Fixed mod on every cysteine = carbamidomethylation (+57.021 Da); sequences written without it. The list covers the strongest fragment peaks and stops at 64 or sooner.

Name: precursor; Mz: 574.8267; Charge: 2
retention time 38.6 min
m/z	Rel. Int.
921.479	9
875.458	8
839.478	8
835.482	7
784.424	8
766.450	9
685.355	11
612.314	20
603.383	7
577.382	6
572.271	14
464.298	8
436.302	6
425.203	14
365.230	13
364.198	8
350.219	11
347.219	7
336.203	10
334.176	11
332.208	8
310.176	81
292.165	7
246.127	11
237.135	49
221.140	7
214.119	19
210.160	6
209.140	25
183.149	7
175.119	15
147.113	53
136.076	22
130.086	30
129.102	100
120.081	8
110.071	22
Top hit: KVHVIFN(+0.98)YK, secure
Modified residues: deamidation on N7
Formula: C56H85N13O13
Calculated monoisotopic mass: 1147.6390 Da
Mass error: -0.1 ppm
Explained intensity: 80%
Observed mass: 1147.639 Da
What each peak is:
129.102,y1-H2O
310.176,y2
147.113,y1
237.135,internal VH
130.086,y1-NH3
209.140,internal VH-CO
110.071,H immonium
136.076,Y immonium
425.203,y3
572.271,y4
365.230,b3
685.355,y5
350.219,internal HVI
336.203,internal VHV
921.479,y7
784.424,y6
839.478,b7
464.298,b4
120.081,F immonium
292.165,y2-H2O
347.219,b3-H2O
436.302,a4
210.160,b2-H2O
577.382,b5

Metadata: Species: Homo sapiens. Experimental condition: clinical group: histologically normal; time: adult; material: liver; extract: basic reversed-phase peptide fractionation; method: basic reversed-phase fractionation, LTQ Orbitrap Elite; fraction: 09. Digest: trypsin. Ion dissociation was performed by HCD.